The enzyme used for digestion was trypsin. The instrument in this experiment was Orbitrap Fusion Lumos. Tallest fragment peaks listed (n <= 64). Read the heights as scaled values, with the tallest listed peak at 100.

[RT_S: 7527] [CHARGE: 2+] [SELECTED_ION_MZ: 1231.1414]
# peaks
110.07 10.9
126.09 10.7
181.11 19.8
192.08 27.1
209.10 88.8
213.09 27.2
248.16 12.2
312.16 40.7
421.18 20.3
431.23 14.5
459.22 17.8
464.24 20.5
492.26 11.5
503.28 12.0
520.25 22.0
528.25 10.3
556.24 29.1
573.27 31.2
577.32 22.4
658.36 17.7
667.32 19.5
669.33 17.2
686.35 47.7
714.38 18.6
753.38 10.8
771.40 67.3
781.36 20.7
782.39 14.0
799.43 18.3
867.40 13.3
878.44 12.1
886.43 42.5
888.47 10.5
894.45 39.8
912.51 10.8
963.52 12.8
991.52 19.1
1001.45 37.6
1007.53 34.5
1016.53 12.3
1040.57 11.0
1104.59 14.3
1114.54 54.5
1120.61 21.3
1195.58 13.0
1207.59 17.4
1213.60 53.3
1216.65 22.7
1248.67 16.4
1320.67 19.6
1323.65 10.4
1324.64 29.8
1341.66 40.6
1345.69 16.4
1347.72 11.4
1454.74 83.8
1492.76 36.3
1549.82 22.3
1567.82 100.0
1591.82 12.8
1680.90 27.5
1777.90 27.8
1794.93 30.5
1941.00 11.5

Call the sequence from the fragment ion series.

Since the precursor at m/z 1231.1414 has charge 2+, its neutral mass is 2460.268 Da.

y series, read from the C-terminus, beginning at water plus a proton (19.018):
y2 248.16: +229.14 = maybe K + T; order not shown
y4 464.24: +216.08 = maybe D + T, or E + S; order not shown
y5 577.32: +113.08 = L/I
y6 714.38: +137.06 = H
y7 771.40: +57.02 = G
y8 886.43: +115.03 = D
y9 1001.45: +115.02 = D
y10 1114.54: +113.09 = L/I
y11 1213.60: +99.06 = V
y12 1341.66: +128.06 = Q
y13 1454.74: +113.08 = L/I
y14 1567.82: +113.08 = L/I
y15 1680.90: +113.08 = L/I
y16 1794.93: +114.03 = N
Between the last y ion and the whole peptide (MH+): 666.35 = an unread stretch

b series, N-terminal end first, starting from the mass of a proton (1.007):
b2 209.10: +208.09 = maybe A + H; order not shown
b4 421.18: +212.08 = maybe D + P; order not shown
b5 520.25: +99.07 = V
b6 667.32: +147.07 = F
b7 781.36: +114.04 = N
b8 894.45: +113.09 = L/I
b9 1007.53: +113.08 = L/I
b10 1120.61: +113.08 = L/I
b11 1248.67: +128.06 = Q
b12 1347.72: +99.05 = V

That gives (208.09 Da)(212.08 Da)VFNLLLQVLDDGHL(216.08 Da)(229.14 Da); these steps do not settle the rest. I and L are not distinguished.

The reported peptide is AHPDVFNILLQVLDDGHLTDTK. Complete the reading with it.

208.09: AH, 208.096 by calculation
212.08: PD, 212.080 by calculation
216.08: TD, 216.075 by calculation
229.14: TK, 229.143 by calculation
Its calculated mass is 2460.265 Da, and the precursor gives 2460.268.

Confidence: 0.99
Marked peaks: immonium H at 110.07, a2 at 181.11, b2 at 209.10, internal-PD at 213.09, y2 at 248.16, internal-PDV at 312.16, b4 at 421.18, internal-PDVF at 459.22, y4 at 464.24, a5 at 492.26, b5 at 520.25, internal-PDVFN at 573.27, y5 at 577.32, b6 at 667.32, internal-PDVFNI at 686.35, y6 at 714.38, y7-H2O at 753.38, y7 at 771.40, b7 at 781.36, y8 at 886.43, b8 at 894.45, y9 at 1001.45, b9 at 1007.53, y10 at 1114.54, b10 at 1120.61, y11-H2O at 1195.58, y11 at 1213.60, b11 at 1248.67, y12-H2O at 1323.65, y12-NH3 at 1324.64, y12 at 1341.66, b12 at 1347.72, y13 at 1454.74, y14-H2O at 1549.82, y14 at 1567.82, y15 at 1680.90, y16 at 1794.93